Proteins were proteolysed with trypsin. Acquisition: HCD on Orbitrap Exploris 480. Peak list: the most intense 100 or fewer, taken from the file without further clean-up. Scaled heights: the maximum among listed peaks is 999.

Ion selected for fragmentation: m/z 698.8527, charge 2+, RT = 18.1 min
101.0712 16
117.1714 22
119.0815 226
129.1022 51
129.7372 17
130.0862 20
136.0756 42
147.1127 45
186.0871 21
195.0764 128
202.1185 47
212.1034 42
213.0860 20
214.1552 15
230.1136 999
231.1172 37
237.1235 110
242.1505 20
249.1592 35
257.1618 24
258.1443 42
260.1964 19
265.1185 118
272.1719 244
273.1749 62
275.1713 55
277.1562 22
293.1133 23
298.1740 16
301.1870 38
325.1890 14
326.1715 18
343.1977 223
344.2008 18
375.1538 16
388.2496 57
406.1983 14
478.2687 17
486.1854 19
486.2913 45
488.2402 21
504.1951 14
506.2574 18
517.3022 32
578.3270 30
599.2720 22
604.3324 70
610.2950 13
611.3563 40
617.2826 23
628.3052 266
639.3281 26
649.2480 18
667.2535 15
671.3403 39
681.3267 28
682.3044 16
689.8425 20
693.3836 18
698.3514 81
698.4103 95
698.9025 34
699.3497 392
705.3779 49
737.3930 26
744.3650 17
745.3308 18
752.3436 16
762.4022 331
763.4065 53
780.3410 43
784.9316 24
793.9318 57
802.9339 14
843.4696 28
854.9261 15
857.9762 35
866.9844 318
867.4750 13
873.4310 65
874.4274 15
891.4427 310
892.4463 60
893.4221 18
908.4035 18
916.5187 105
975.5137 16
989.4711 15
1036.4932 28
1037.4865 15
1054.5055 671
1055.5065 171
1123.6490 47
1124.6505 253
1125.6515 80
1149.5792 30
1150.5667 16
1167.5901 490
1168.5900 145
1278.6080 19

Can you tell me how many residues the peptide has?
12 amino acid residues.

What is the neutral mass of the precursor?
1395.691 Da, from (m/z − 1.00728) × 2.

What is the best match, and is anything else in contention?
#1 TQIYEGTSEIQK (0.99)

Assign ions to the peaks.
{"230.11": "b2", "1054.51": "y9", "1167.59": "y10", "762.40": "y7", "891.44": "y8", "343.20": "b3", "1055.51": "y9 M+1", "1168.59": "y10 M+1", "265.12": "int(YE-28)", "604.33": "y5", "873.43": "y8-18", "892.45": "y8 M+1", "275.17": "y2", "763.41": "y7 M+1", "129.10": "y1-18", "705.38": "y6", "202.12": "a2", "147.11": "y1", "258.14": "y2-17", "212.10": "b2-18", "136.08": "imm. Y", "231.12": "b2 M+1", "249.16": "int(IY-28)", "517.30": "y4", "1149.58": "y10-18", "1036.49": "y9-18", "639.33": "y11-18^2", "257.16": "y2-18", "293.11": "int(YE)", "277.16": "int(IY)", "130.09": "y1-17", "689.84": "precursor-18^2", "213.09": "b2-17", "242.15": "int(QI)", "344.20": "b3 M+1", "506.26": "b4", "326.17": "b3-17", "478.27": "a4", "1150.57": "y10-17", "101.07": "imm. Q", "375.15": "int(EGTS)", "214.16": "int(QI-28)", "874.43": "y8-18 M+1", "325.19": "b3-18", "406.20": "int(IYE)"}

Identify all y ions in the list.
y1, y2, y4, y5, y6, y7, y8, y9 and y10.